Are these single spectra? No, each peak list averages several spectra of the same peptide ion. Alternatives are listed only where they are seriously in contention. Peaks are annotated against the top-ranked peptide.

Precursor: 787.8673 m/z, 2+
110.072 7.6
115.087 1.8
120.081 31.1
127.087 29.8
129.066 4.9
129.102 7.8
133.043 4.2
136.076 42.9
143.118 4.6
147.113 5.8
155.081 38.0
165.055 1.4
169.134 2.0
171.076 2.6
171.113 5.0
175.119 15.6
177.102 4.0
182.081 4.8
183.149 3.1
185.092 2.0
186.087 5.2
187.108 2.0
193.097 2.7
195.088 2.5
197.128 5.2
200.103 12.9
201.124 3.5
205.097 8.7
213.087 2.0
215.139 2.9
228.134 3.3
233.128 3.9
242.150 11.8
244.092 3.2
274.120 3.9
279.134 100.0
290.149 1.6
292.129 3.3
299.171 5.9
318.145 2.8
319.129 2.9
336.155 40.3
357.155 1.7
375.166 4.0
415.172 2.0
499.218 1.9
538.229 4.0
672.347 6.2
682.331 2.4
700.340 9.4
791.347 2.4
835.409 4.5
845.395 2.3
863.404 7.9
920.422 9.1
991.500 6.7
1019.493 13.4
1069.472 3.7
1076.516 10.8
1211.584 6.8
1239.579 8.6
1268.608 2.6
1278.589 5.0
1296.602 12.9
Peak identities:
  110.072 Imm-H
  120.081 Imm-F
  127.087 internal-GP-CO
  136.076 Imm-Y
  143.118 internal-LG-CO
  155.081 internal-GP
  171.113 internal-LG
  177.102 a2
  182.081 y1
  195.088 internal-GH
  197.128 internal-TL-H2O
  205.097 b2
  215.139 internal-TL
  274.120 b3-H2O
  279.134 y2
  292.129 b3
  318.145 y3-H2O
  336.155 y3
  375.166 b4-H2O
  415.172 internal-GHYG
  499.218 y4
  672.347 a7
  682.331 b7-H2O
  700.340 b7
  835.409 a8
  845.395 b8-H2O
  863.404 b8
  920.422 b9
  991.500 a10
  1019.493 b10
  1069.472 y10
  1076.516 b11
  1211.584 a12
  1239.579 b12
  1268.608 a13
  1278.589 b13-H2O
  1296.602 b13
Likeliest peptide: FGSTLGHYGVGYGPY [high]
Modified residues: none
Monoisotopic mass: 1573.7201 Da
Matched intensity: 79%
Cleavages seen: 11 of 14

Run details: The biological source of the sample is Escherichia coli. Fragmentation = HCD.